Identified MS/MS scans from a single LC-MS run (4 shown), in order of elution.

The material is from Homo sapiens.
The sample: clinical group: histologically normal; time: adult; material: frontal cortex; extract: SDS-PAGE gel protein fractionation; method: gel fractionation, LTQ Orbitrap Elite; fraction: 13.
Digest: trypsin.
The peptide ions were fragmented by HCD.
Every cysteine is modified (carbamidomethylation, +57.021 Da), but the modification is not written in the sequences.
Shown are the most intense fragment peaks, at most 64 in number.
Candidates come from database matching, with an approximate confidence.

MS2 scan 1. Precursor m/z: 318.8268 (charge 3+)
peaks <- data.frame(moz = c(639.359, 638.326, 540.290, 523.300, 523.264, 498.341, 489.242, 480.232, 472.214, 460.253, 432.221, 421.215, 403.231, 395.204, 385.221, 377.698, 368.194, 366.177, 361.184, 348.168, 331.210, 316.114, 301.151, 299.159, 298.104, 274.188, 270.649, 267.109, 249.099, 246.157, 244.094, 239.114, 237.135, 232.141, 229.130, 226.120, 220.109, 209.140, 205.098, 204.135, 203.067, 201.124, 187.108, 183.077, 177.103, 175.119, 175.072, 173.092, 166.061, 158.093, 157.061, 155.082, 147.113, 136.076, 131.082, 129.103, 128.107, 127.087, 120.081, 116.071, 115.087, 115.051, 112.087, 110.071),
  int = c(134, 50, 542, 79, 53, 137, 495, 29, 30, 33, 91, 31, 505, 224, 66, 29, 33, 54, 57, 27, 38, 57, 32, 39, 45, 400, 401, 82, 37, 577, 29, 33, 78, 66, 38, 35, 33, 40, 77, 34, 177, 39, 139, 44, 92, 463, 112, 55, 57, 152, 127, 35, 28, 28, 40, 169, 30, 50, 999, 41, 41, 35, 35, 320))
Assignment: [Acetyl]-ASDVHEVR (0.99)
Precursor error: +2.0 ppm; Cleavages seen: 7 of 7; Protein's organism: Homo sapiens; Measured neutral mass: 953.459 Da; Order not fixed by the main ion series: none
What each peak is:
110.071  immonium H
112.087  immonium R-NH3
158.093  y1-NH3
173.092  a2
175.072  internal SD-CO
175.119  y1
183.077  b2-H2O
203.067  internal SD
209.140  internal VH-CO
237.135  internal VH
239.114  internal HE-CO
249.099  internal HE-H2O
267.109  internal HE
270.649  y4^2+
274.188  y2
298.104  b3-H2O
316.114  b3
348.168  internal VHE-H2O
366.177  internal VHE
377.698  y6^2+
385.221  y3-H2O
403.231  y3
421.215  y7^2+
523.264  y4-NH3
540.290  y4
639.359  y5

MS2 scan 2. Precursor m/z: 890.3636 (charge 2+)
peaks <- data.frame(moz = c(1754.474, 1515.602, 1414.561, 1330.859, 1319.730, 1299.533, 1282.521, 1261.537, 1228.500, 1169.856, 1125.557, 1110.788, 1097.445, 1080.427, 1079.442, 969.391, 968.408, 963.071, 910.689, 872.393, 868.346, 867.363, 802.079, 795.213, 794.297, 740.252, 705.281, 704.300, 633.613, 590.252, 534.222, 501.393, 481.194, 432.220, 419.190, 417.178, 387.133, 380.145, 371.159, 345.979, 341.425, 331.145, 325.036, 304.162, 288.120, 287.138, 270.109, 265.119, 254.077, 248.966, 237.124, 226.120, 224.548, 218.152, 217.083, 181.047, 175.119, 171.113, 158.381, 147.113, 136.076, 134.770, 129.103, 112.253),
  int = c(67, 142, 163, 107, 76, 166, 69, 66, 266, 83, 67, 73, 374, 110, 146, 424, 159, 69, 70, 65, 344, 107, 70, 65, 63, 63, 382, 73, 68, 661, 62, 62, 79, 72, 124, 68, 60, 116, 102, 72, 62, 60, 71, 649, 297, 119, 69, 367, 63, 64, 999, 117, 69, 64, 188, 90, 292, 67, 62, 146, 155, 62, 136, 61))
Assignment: TYTDAMQTYN[Deamidated]GNDER (0.99)
Precursor error: +4.1 ppm; Cleavages seen: 12 of 14; Protein's organism: Homo sapiens; Measured neutral mass: 1778.713 Da; Order not fixed by the main ion series: T1-Y2, G11-N12
What each peak is:
136.076  immonium Y
175.119  y1
217.083  internal TD
237.124  a2
265.119  b2
270.109  internal TDA-H2O
287.138  y2-NH3
288.120  internal TDA
304.162  y2
331.145  internal AMQ
380.145  internal YTD
419.190  y3
481.194  b4
534.222  b5-H2O
590.252  y5
705.281  y6
794.297  b7-NH3
868.346  y7
969.391  y8
1079.442  y9-H2O
1080.427  y9-NH3
1097.445  y9
1228.500  y10
1299.533  y11
1414.561  y12
1515.602  y13

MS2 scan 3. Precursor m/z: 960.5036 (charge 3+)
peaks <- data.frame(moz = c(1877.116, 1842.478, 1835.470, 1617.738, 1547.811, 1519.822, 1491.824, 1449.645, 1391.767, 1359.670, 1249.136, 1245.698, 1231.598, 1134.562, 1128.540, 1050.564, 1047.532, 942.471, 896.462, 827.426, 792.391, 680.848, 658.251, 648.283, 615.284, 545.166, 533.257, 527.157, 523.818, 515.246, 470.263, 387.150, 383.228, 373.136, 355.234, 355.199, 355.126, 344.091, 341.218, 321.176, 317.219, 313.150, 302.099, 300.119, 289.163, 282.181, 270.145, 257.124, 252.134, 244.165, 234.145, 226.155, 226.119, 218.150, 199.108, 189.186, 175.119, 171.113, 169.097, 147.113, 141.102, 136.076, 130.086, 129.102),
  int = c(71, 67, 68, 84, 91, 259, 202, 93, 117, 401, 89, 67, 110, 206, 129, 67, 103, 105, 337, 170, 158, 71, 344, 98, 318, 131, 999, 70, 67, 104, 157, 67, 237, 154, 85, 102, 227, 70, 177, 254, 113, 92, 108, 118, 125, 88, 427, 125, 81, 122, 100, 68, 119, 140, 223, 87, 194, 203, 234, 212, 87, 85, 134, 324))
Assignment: TPALSPQRPLTTQQPQSGTLKDPDSSK as its M+1 isotope (0.90)
Cleavages seen: 13 of 26; Protein's organism: Homo sapiens; Measured neutral mass: 2878.489 Da (M+1 peak); Order not fixed by the main ion series: T1-P2, P6-Q13, P15-Q16, G18-K21, P23-D24
What each peak is:
129.102  y1-H2O
130.086  y1-NH3
141.102  internal PA-CO
147.113  y1
169.097  internal PA
171.113  a2
199.108  b2
226.119  internal PQ
234.145  y2
252.134  b3-H2O
257.124  internal QQ
270.145  b3
282.181  internal PAL
300.119  internal PDS
313.150  internal SPQ
321.176  y3
355.234  a4
383.228  b4
387.150  internal PDSS
470.263  b5
515.246  y5-H2O
533.257  y5
648.283  y6
1047.532  y10
1134.562  y11
1245.698  b12-H2O
1359.670  y13
1391.767  b13
1491.824  a14
1519.822  b14

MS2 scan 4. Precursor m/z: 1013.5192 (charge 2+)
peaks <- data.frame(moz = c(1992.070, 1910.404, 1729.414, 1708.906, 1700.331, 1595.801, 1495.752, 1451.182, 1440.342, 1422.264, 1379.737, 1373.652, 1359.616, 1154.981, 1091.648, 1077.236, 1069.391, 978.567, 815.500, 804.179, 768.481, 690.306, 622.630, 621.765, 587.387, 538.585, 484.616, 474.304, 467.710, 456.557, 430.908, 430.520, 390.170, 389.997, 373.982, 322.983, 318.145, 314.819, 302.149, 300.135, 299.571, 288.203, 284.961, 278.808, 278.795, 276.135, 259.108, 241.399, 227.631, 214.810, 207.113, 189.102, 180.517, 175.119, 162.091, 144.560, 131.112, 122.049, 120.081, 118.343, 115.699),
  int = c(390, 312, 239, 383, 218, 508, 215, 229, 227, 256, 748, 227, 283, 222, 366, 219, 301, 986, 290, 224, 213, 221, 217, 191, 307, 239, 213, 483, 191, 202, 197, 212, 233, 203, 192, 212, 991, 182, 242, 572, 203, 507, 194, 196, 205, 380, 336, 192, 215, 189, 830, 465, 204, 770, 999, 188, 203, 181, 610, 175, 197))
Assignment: [Acetyl]-FQLTDCQIYEVLSVIR (0.99)
Precursor error: -0.1 ppm; Cleavages seen: 10 of 15; Protein's organism: Homo sapiens; Measured neutral mass: 2025.024 Da; Order not fixed by the main ion series: F1-Q2, T4-D5, C6-Q7, E10-V11, S13-V14
What each peak is:
120.081  immonium F
162.091  a1
175.119  y1
288.203  y2
300.135  b2-H2O
318.145  b2
474.304  y4
587.387  y5
815.500  y7
978.567  y8
1091.648  y9
1379.737  y11
1595.801  y13
1708.906  y14